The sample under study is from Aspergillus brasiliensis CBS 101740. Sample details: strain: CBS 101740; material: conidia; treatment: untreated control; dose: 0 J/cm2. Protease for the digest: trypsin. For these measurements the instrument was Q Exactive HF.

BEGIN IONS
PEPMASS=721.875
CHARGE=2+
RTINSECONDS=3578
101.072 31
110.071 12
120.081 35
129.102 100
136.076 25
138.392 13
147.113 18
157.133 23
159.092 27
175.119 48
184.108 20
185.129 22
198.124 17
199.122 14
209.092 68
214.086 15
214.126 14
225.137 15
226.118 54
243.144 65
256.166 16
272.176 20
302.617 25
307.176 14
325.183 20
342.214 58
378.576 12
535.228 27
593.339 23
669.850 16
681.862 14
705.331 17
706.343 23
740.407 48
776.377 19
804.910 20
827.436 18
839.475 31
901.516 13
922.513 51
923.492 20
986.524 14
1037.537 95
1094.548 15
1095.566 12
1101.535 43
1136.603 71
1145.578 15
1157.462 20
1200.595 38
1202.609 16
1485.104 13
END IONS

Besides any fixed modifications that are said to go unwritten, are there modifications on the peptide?
Yes. On the peptide: oxidation on M5.

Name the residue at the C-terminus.
Arginine (R).

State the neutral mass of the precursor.
1441.735 Da [(m/z − 1.00728) × 2].

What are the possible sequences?
- NKVDM(ox)VFASFIR: 99%

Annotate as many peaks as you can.
120.081 is Imm-F, 175.119 is y1, 225.137 is b2-H2O, 226.118 is b2-NH3, 243.144 is b2, 325.183 is b3-NH3, 342.214 is b3, 593.339 is y5, 740.407 is y6, 839.475 is y7, 922.513 is y8-CH4SO, 1037.537 is y9-CH4SO, 1101.535 is y9, 1136.603 is y10-CH4SO, 1200.595 is y10

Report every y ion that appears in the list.
y1, y5, y6, y7, y9 and y10.

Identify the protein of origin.
Pyruvate kinase (ASPBRDRAFT_29814, A0A1L9UMT3), residues 219 to 230.